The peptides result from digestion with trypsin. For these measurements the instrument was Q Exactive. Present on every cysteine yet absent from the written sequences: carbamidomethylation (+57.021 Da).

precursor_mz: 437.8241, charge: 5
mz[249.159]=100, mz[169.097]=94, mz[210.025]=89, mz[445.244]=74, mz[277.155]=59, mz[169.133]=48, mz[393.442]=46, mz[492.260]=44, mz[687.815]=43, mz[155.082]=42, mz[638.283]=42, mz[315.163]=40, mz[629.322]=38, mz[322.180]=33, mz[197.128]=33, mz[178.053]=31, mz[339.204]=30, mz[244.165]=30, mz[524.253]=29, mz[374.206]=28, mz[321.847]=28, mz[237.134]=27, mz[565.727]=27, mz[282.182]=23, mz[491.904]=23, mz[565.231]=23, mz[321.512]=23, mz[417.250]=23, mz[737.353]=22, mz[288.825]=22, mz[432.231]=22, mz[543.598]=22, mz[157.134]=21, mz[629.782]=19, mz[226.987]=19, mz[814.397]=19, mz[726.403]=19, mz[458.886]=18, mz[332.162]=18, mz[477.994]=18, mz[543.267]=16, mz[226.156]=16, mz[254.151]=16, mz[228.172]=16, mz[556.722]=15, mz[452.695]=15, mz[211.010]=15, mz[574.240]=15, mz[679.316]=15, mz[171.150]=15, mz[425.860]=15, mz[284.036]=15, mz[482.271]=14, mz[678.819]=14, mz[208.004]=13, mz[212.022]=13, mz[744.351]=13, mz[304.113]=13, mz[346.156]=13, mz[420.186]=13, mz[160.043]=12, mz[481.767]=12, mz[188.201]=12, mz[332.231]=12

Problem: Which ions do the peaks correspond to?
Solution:
155.082 → int GP
169.097 → int PA
169.133 → int PV-CO
197.128 → int PV
228.172 → int VK
249.159 → a2
254.151 → int GPV
277.155 → b2
282.182 → int LPA
315.163 → y5^2
332.231 → y3
339.204 → int PAIG
346.156 → int CGK
374.206 → b3
417.250 → a4
425.860 → y10^3
445.244 → b4
452.695 → y7^2
458.886 → y11^3
491.904 → y12^3
492.260 → y4
524.253 → y13^3
543.267 → y14^3
543.598 → y14^3 13C
565.231 → y9-H2O^2
565.727 → y9-NH3^2
574.240 → y9^2
629.322 → y5
638.283 → y10^2
678.819 → y11-H2O^2
679.316 → y11-NH3^2
687.815 → y11^2
737.353 → y12^2
744.351 → y6
814.397 → y14^2

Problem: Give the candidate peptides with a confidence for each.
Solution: YLPAIGPVVKQDCN[+0.9840]HCGKK (99%)

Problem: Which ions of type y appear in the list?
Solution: y3, y4, y5, y6, y7, y9, y10, y11, y12, y13 and y14.

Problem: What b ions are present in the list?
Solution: b2, b3 and b4.

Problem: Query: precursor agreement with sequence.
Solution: The computed m/z is 437.8237; the error is therefore +1.0 ppm.

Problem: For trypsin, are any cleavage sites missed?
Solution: The peptide has 2, after K10 and K18.